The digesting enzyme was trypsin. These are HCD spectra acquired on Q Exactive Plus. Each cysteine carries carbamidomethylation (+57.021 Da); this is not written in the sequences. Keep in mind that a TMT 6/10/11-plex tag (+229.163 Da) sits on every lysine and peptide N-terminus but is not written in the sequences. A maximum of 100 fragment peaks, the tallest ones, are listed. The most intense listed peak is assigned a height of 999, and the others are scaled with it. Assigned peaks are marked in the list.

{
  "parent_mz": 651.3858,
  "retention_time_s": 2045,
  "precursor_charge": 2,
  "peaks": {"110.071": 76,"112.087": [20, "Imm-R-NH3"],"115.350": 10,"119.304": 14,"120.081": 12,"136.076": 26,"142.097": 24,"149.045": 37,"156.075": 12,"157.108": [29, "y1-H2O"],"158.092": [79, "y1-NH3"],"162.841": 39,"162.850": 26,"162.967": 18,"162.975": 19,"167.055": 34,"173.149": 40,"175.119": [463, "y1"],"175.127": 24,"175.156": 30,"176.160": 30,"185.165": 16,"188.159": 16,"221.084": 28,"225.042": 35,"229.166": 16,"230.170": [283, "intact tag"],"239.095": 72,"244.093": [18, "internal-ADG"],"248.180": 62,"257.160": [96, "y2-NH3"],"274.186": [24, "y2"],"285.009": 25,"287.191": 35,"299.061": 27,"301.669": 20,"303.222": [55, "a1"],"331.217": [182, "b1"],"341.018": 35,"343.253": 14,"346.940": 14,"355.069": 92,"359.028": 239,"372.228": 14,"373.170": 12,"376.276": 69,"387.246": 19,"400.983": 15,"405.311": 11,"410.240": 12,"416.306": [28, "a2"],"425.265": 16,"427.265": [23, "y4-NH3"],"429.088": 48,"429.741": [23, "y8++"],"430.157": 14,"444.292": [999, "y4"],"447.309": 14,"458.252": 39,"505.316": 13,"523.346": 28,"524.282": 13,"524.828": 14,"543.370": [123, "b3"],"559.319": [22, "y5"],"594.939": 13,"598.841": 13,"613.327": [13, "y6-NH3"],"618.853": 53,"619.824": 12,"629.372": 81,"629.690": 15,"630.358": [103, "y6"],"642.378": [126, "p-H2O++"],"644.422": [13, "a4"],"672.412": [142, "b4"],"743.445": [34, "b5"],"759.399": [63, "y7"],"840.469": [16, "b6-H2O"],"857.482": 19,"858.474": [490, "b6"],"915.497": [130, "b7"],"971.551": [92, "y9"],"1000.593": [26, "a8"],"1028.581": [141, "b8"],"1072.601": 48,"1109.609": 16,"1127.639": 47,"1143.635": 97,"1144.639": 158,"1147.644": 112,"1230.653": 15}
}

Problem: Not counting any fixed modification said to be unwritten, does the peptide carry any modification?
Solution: No, none to report.

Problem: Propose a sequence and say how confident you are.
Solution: TLVEADGLVR
Probability: 0.99

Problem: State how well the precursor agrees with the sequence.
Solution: Calc. m/z 651.3850, error +1.3 ppm.

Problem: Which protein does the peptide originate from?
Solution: Molybdopterin molybdenumtransferase (E8L03_06910, A0ABX6NDJ7), residues 397 to 406 (not unique: other genes encoding it, 1).

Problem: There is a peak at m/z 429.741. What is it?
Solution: m/z 429.741 is assigned as y8++, that is, the last 8 residues (VEADGLVR), charge 2+.